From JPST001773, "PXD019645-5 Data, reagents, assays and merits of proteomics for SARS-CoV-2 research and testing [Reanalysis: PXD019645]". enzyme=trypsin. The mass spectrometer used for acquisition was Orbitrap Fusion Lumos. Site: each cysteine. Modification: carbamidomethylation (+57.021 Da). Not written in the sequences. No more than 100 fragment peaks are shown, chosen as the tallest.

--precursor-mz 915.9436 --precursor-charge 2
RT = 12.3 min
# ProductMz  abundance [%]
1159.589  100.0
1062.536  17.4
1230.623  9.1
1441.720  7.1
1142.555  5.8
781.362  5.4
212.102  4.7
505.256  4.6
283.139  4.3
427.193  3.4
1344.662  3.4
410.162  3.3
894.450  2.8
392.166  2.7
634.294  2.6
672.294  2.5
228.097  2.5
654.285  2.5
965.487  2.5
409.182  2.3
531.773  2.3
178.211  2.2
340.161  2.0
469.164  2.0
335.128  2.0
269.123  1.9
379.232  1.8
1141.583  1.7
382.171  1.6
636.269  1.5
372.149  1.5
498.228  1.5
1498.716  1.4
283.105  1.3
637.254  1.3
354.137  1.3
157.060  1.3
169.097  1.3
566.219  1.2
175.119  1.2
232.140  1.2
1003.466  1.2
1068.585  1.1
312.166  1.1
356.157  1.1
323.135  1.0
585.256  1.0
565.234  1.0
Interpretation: SSASGPNAPPALFELCGR
Match confidence: firm, 99%
Mods: only the fixed ones; Elemental formula: C78H123N23O26S; Calculated mass: 1829.8730 Da; Precursor mass error: -0.2 ppm; Share of listed intensity explained: 86%; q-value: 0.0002
What each peak is:
ion	m/z
y1	175.119
y2	232.140
y3	392.166
y4	505.256
y5	634.294
y6	781.362
y7	894.450
y8	965.487
y9	1062.536
y9 2+	531.773
y10	1159.589
y11	1230.623
y12	1344.662
y13	1441.720
b8	672.294
y10-H2O	1141.583
y10-NH3	1142.555
b2-H2O	157.060
b3-H2O	228.097
b5-H2O	372.149
b8-H2O	654.285
internal AP	169.097
internal PN	212.102
internal GPN	269.123
internal PNA	283.139
internal GPNA	340.161
internal SGPN	356.157
internal PPAL	379.232